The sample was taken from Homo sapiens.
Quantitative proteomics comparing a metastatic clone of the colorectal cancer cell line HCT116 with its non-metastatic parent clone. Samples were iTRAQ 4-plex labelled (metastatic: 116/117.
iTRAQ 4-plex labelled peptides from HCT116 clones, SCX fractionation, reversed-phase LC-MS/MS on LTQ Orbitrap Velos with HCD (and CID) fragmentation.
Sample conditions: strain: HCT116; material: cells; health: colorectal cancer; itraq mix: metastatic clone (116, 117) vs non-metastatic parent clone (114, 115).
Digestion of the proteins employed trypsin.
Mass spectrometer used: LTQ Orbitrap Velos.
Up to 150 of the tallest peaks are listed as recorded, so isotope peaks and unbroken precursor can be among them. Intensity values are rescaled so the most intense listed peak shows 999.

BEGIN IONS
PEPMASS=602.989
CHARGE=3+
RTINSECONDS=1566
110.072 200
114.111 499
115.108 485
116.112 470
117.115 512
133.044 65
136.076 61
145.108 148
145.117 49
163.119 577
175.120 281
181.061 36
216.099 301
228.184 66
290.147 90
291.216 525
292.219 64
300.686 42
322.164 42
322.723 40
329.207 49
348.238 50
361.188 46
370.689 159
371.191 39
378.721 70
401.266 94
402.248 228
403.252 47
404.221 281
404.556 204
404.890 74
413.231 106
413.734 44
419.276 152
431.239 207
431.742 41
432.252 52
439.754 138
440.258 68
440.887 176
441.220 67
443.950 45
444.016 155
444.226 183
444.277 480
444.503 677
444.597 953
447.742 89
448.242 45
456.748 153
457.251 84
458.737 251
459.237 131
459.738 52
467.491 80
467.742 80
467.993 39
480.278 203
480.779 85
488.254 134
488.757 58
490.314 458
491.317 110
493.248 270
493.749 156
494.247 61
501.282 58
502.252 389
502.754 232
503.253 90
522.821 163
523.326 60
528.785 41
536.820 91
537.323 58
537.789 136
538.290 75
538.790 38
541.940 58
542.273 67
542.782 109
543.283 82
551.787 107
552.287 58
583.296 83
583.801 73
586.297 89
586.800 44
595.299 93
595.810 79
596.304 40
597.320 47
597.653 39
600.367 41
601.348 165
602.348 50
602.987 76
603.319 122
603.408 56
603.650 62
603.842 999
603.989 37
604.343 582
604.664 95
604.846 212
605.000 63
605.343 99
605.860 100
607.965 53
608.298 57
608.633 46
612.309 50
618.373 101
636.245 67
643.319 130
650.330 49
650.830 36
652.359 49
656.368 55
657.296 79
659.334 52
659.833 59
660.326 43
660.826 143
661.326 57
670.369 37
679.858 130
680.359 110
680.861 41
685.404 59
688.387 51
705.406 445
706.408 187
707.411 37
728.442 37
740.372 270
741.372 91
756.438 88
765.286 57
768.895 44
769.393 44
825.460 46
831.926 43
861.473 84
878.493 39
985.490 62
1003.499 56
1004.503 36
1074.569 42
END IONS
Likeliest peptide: [iTRAQ4plex]-MRPGVAC[Carbamidomethyl]SVSQAQK[iTRAQ4plex] - 0.99
PTMs: an iTRAQ 4-plex tag on the N-terminus, carbamidomethylation on C7 and an iTRAQ 4-plex tag on K14; Calculated mass: 1805.9484 Da; Share of listed intensity explained: 37%; Bond coverage: 10 of 13; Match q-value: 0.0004; Source protein: Large ribosomal subunit protein uL6 (RPL9, P32969); Residues: 128-141; Organism: Homo sapiens; Stretches of unproven order: M1-R2, P3-V5
Explained peaks:
mz,ion
291.216,y1
419.276,y2
490.314,y3
618.373,y4
705.406,y5
432.252,b2
685.404,b5
756.438,b6
378.721,b6(2+)
458.737,b7(2+)
1003.499,b8
502.252,b8(2+)
551.787,b9(2+)
595.299,b10(2+)
659.334,b11(2+)
401.266,y2-H2O
402.248,y2-NH3
601.348,y4-NH3
985.490,b8-H2O
493.248,b8-H2O(2+)
542.782,b9-H2O(2+)
586.297,b10-H2O(2+)
650.330,b11-H2O(2+)
728.442,a6
597.320,parent-NH3(3+)
133.044,immonium C(cam)
114.111,tag reporter
115.108,tag reporter
116.112,tag reporter
117.115,tag reporter
292.219,y1 13C
403.252,y2-NH3 13C
459.237,b7(2+) 13C
459.738,b7(2+) 13C2
491.317,y3 13C
493.749,b8-H2O(2+) 13C
494.247,b8-H2O(2+) 13C2
502.754,b8(2+) 13C
503.253,b8(2+) 13C2
543.283,b9-H2O(2+) 13C
552.287,b9(2+) 13C
586.800,b10-H2O(2+) 13C
597.653,parent-NH3(3+) 13C
602.348,y4-NH3 13C
650.830,b11-H2O(2+) 13C
659.833,b11(2+) 13C
706.408,y5 13C
707.411,y5 13C2
1004.503,b8 13C